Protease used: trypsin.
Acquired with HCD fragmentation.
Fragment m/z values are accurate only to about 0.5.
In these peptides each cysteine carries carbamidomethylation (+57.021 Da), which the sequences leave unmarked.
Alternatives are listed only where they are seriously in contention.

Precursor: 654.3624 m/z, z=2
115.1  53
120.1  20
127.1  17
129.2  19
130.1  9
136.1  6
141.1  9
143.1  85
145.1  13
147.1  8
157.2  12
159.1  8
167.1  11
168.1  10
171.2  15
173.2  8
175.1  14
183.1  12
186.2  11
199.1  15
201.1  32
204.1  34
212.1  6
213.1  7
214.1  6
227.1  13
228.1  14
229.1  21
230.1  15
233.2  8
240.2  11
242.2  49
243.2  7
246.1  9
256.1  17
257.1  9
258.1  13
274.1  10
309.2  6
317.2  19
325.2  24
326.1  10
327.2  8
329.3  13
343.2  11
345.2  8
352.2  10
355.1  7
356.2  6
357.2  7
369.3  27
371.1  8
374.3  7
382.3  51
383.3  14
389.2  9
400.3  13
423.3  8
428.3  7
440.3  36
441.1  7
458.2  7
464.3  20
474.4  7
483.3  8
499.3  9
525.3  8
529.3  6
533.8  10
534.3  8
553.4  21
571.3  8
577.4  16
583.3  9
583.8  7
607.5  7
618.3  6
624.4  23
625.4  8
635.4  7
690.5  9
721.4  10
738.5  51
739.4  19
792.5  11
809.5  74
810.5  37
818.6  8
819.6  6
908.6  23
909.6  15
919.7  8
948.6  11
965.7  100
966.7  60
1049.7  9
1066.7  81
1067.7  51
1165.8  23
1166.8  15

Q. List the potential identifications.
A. [+43.0058]-TPTGEHVVLRR 0.85

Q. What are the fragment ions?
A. 145.1 is b1, 157.2 is y1-18, 175.1 is y1, 242.2 is b2, 325.2 is b3-18, 343.2 is b3, 382.3 is b4-18, 383.3 is b4-18 M+1, 400.3 is b4, 529.3 is b5, 908.6 is y7, 909.6 is y7 M+1, 948.6 is y8-17, 965.7 is y8, 966.7 is y8 M+1, 1049.7 is y9-17, 1066.7 is y9, 1067.7 is y9 M+1

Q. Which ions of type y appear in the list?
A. y1, y7, y8 and y9.

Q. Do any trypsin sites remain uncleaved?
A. Missed sites: 1, after R10.

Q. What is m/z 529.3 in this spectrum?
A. m/z 529.3 is assigned as b5, that is, the first 5 residues (TPTGE), charge 1+.

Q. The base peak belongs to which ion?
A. For m/z 965.7, the assignment is y8: the last 8 residues (GEHVVLRR), charge 1+.